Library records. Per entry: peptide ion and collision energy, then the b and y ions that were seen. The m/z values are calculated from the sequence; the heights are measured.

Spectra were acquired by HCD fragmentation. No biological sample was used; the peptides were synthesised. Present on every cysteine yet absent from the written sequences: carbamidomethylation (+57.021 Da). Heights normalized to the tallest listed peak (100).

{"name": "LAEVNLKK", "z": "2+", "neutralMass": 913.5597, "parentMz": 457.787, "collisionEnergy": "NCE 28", "ions": [[147.11, 48, "y1"], [185.13, 54, "b2"], [275.21, 17, "y2"], [314.17, 11, "b3"], [365.73, 11, "y6(2+)"], [401.25, 35, "y7(2+)"], [502.33, 17, "y4"], [527.28, 11, "b5"], [601.40, 33, "y5"], [640.37, 6, "b6"], [730.45, 100, "y6"], [801.48, 96, "y7"]]}

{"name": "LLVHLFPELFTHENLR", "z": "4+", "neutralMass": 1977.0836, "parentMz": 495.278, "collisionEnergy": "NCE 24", "ions": [[175.12, 1, "y1"], [227.18, 12, "b2"], [288.70, 2, "b5(2+)"], [334.68, 5, "y5(2+)"], [362.23, 3, "b6(2+)"], [385.20, 5, "y6(2+)"], [402.25, 2, "y3"], [410.76, 2, "b7(2+)"], [419.22, 52, "y10(3+)"], [458.74, 13, "y7(2+)"], [463.30, 9, "b4"], [468.24, 3, "y11(3+)"], [475.28, 2, "b8(2+)"], [515.28, 25, "y8(2+)"], [531.29, 6, "y4"], [551.62, 27, "y13(3+)"], [576.39, 14, "b5"], [579.80, 14, "y9(2+)"], [584.65, 75, "y14(3+)"], [622.34, 53, "y15(3+)"], [628.33, 100, "y10(2+)"], [668.35, 6, "y5"], [701.86, 15, "y11(2+)"], [723.46, 16, "b6"], [758.40, 16, "y12(2+)"], [769.40, 6, "y6"], [826.93, 2, "y13(2+)"], [916.46, 4, "y7"], [949.55, 3, "b8"], [1029.55, 2, "y8"]]}

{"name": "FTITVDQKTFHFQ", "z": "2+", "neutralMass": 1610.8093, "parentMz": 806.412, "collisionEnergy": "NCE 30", "ions": [[147.08, 86, "y1"], [249.12, 95, "b2"], [294.14, 55, "y2"], [362.21, 7, "b3"], [431.20, 53, "y3"], [463.26, 34, "b4"], [525.75, 8, "y8(2+)"], [575.29, 12, "y9(2+)"], [578.27, 21, "y4"], [625.81, 55, "y10(2+)"], [659.84, 20, "b11(2+)"], [677.35, 6, "b6"], [679.32, 36, "y5"], [682.35, 42, "y11(2+)"], [732.88, 24, "y12(2+)"], [733.38, 27, "b12(2+)"], [807.41, 34, "y6"], [933.50, 5, "b8"], [935.47, 31, "y7"], [1034.55, 7, "b9"], [1050.50, 100, "y8"], [1149.57, 49, "y9"], [1181.62, 10, "b10"], [1250.62, 76, "y10"], [1318.68, 15, "b11"], [1363.70, 21, "y11"]]}

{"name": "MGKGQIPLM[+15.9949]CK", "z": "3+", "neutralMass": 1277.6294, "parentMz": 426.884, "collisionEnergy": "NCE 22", "ions": [[251.63, 3, "b5(2+)"], [307.14, 2, "y2"], [308.17, 12, "b6(2+)"], [317.16, 1, "b3"], [332.66, 82, "y5(2+)"], [356.69, 3, "b7(2+)"], [389.20, 2, "y6(2+)"], [454.18, 9, "y3"], [502.24, 41, "b5"], [545.79, 1, "y9(2+)"], [567.26, 12, "y4"], [574.30, 46, "y10(2+)"], [615.33, 24, "b6"], [664.32, 100, "y5"], [777.40, 1, "y6"], [962.48, 1, "y8"]]}

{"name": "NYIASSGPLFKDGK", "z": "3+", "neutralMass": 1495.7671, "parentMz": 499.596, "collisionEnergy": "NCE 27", "ions": [[147.11, 5, "y1"], [204.13, 24, "y2"], [278.11, 31, "b2"], [319.16, 5, "y3"], [391.20, 18, "b3"], [402.73, 6, "y7(2+)"], [431.25, 10, "y8(2+)"], [447.26, 5, "y4"], [462.23, 2, "b4"], [474.76, 20, "y9(2+)"], [518.28, 44, "y10(2+)"], [553.80, 100, "y11(2+)"], [594.32, 9, "y5"], [610.34, 68, "y12(2+)"], [691.87, 6, "y13(2+)"], [707.41, 2, "y6"], [804.46, 10, "y7"], [861.48, 8, "y8"], [903.46, 6, "b9"], [948.51, 7, "y9"], [1035.55, 10, "y10"], [1106.58, 4, "y11"]]}

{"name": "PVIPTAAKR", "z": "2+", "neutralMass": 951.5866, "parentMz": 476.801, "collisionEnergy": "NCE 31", "ions": [[175.12, 6, "y1"], [197.13, 64, "b2"], [310.21, 11, "b3"], [322.20, 11, "y6(2+)"], [378.74, 7, "y7(2+)"], [445.29, 2, "y4"], [546.34, 4, "y5"], [643.39, 100, "y6"], [756.47, 24, "y7"], [855.54, 5, "y8"]]}